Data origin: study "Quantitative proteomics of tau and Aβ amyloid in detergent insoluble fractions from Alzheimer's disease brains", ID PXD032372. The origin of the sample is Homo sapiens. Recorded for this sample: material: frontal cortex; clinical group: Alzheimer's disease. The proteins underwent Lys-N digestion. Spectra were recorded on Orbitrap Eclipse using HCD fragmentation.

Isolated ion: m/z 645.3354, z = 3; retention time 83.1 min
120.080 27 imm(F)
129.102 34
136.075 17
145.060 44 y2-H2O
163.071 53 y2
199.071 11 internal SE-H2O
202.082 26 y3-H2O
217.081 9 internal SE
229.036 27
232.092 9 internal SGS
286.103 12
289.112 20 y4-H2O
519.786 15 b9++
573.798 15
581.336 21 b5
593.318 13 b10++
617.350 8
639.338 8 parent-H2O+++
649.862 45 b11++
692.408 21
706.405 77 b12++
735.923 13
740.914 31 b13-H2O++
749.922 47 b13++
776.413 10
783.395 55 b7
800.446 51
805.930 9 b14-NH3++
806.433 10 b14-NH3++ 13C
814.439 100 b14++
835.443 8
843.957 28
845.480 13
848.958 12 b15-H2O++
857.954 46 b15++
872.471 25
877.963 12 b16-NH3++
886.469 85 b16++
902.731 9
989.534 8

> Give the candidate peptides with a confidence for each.
RLVPDSDVRFLLSESGSG - 99%

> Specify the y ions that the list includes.
y2.

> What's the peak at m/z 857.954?
The ion observed at m/z 857.954 is b15++. It represents the first 15 residues (RLVPDSDVRFLLSES), charge 2+.

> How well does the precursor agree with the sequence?
-3.2 ppm, based on a calculated m/z of 645.3374.

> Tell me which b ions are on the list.
b5, b7, b9, b10, b11, b12, b13, b14, b15 and b16.